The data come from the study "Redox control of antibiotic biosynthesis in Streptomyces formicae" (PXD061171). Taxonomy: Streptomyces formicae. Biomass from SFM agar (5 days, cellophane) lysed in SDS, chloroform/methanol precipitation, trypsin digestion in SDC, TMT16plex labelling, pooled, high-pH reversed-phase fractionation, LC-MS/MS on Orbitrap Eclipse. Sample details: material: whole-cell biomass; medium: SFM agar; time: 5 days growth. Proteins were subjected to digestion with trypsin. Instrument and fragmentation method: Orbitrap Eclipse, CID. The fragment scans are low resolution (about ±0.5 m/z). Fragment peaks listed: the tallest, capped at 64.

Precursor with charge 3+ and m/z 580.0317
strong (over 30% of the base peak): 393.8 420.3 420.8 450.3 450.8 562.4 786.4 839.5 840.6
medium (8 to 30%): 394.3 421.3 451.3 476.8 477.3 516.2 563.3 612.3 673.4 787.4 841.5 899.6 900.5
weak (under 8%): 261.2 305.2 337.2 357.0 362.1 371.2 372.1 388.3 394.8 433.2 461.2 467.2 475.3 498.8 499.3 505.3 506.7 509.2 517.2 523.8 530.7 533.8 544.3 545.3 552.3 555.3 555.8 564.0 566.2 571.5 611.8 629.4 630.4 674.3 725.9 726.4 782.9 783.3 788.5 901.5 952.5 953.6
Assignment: (tmtpro)-AEPALLPLLDLIR (99%)
Modifications: a TMTpro tag on the N-terminus
Molecular formula: C75[13C]7H141N17[15N]2O21
Theoretical neutral mass: 1737.0725 Da
Explained intensity: 43%
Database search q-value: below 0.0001
Protein: Glycerophosphoryl diester phosphodiesterase (KY5_1161, A0A291Q386)
Observed mass: 1737.073 Da
Order taken from the database: A1-E2, P3-A4, D10-L11, I12-R13
What each peak is: 839.5 -> y7; 420.3 -> y7++; 786.4 -> b5; 450.3 -> b6++; 393.8 -> b5++; 787.4 -> b5 isotope; 899.6 -> b6; 673.4 -> b4; 516.2 -> y4; 476.8 -> y8++; 505.3 -> b2; 674.3 -> b4 isotope; 629.4 -> y5; 555.3 -> b8++; 611.8 -> b9++; 725.9 -> b11++; 952.5 -> y8; 498.8 -> b7++; 517.2 -> y4 isotope